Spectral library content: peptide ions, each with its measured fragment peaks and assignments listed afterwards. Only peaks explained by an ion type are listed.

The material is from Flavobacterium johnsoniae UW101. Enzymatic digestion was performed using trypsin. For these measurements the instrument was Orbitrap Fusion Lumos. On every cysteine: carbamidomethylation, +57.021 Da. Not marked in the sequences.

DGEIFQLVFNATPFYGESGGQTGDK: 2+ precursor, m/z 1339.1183
173.055;62 (b2)
187.069;57 (int(GE))
242.148;74 (int(QL))
245.128;55 (int(PF))
276.133;308 (int(FQ))
300.153;113 (int(GEI))
302.097;534 (b3)
319.160;106 (y3)
341.216;93 (int(QLV))
389.216;282 (int(IFQ))
415.180;313 (b4)
420.207;205 (y4)
488.286;91 (int(FQLV))
562.246;102 (b5)
605.285;197 (y6)
645.283;70 (y7-NH3)
662.308;347 (y7)
672.294;86 (b6-H2O)
673.275;65 (b6-NH3)
690.305;164 (b6)
749.338;565 (y8)
785.380;103 (b7-H2O)
786.364;96 (b7-NH3)
803.389;316 (b7)
935.400;591 (y10)
1098.461;359 (y11)
1245.521;80 (y12)
1324.571;109 (y13-H2O)
1325.570;130 (y13-H2O isotope)
1342.580;1000 (y13)
1426.603;89 (y14-NH3)
1443.623;178 (y14)
1514.658;76 (y15)
1515.655;114 (y15 isotope)
1775.778;120 (y17)
Confidence in the match: 0.99

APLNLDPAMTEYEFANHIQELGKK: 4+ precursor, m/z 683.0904
169.096;220 (b2)
186.123;460 (int(GK))
200.138;178 (int(LN-CO))
203.102;120 (int(TE-CO))
213.085;144 (int(DP))
228.133;156 (int(LN))
231.096;255 (int(TE))
265.116;321 (int(EY-CO))
275.206;136 (y2)
284.123;134 (int(DPA))
293.112;390 (int(EY))
325.187;252 (int(PLN))
332.228;245 (y3)
394.158;127 (int(TEY))
396.221;149 (b4)
438.270;112 (int(PLNL))
445.312;234 (y4)
476.780;135 (y8++)
509.307;136 (b5)
553.294;441 (int(PLNLD))
569.319;122 (y10++)
606.317;161 (b6-H2O)
624.332;1000 (b6)
642.856;217 (y11++)
650.344;163 (int(PLNLDP))
685.384;106 (y6-NH3)
698.864;128 (y12-NH3++)
702.414;268 (y6)
707.374;195 (y12++)
775.393;104 (b8-NH3)
788.905;388 (y13++)
789.406;541 (y13++ isotope)
792.421;924 (b8)
815.493;548 (y7)
903.950;247 (y15++)
923.461;284 (b9)
952.551;221 (y8)
960.960;135 (y16-NH3++)
1045.005;125 (y18-NH3++)
1066.594;244 (y9)
1137.632;230 (y10)
1153.549;225 (b11)
1284.697;189 (y11)
Confidence in the match: 0.98

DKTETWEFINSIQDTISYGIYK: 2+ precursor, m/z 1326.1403
226.117;402 (b2-H2O)
244.128;407 (b2)
310.175;869 (y2)
327.166;282 (b3-H2O)
480.280;676 (y4)
557.253;472 (b5-H2O)
643.343;461 (y5)
730.374;1000 (y6)
843.455;222 (y7)
944.503;327 (y8)
1037.452;261 (b8)
1059.530;254 (y9)
1187.587;264 (y10)
1188.586;279 (y10 isotope)
1387.697;271 (y12)
1501.739;368 (y13)
Confidence in the match: 0.98

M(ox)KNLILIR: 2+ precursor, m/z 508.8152
101.106;103 (imm. K)
175.118;190 (y1)
212.138;184 (b2-CH4SO)
276.136;149 (b2)
288.202;61 (y2)
341.217;53 (int(NLI))
390.178;65 (b3)
401.285;198 (y3)
435.298;76 (y7++)
476.816;138 (p-CH4SO++)
499.809;182 (p-H2O++)
514.368;276 (y4)
627.452;432 (y5)
724.466;79 (y6-NH3)
741.494;1000 (y6)
869.589;99 (y7)
Confidence in the match: 0.99

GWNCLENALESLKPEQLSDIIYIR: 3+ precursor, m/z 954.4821
159.090;39 (imm. W)
175.118;62 (y1)
186.086;18 (int(NA))
216.112;141 (a2)
227.101;20 (int(PE))
242.185;25 (int(LK))
243.133;38 (int(LE))
244.091;21 (int(EN))
244.107;161 (b2)
246.126;37 (int(CL-CO))
271.175;20 (y2-NH3)
274.120;22 (int(CL))
275.079;83 (int(NC))
288.201;22 (y2)
297.118;28 (int(ENA-H2O))
299.170;23 (int(NAL))
312.154;36 (int(LES-H2O))
315.128;41 (int(ENA))
330.164;37 (int(LES))
355.159;53 (int(PEQ))
357.174;18 (int(LEN))
358.149;48 (b3)
388.163;38 (int(NCL))
403.162;25 (int(CLE))
428.211;40 (int(LENA))
434.237;18 (y3-NH3)
451.264;56 (y3)
468.243;20 (int(PEQL))
517.205;22 (int(NCLE))
518.179;22 (b4)
564.347;45 (y4)
670.300;42 (int(PEQLSD))
677.430;198 (y5)
737.912;41 (y12++)
792.456;38 (y6)
879.487;119 (y7)
992.570;89 (y8)
1103.605;35 (y9-NH3)
1120.627;96 (y9)
1249.669;55 (y10)
1328.712;28 (y11-H2O)
1329.701;31 (y11-NH3)
1346.721;1000 (y11)
1474.813;118 (y12)
1587.895;40 (y13)
1674.930;61 (y14)
1803.967;38 (y15)
Confidence in the match: 0.99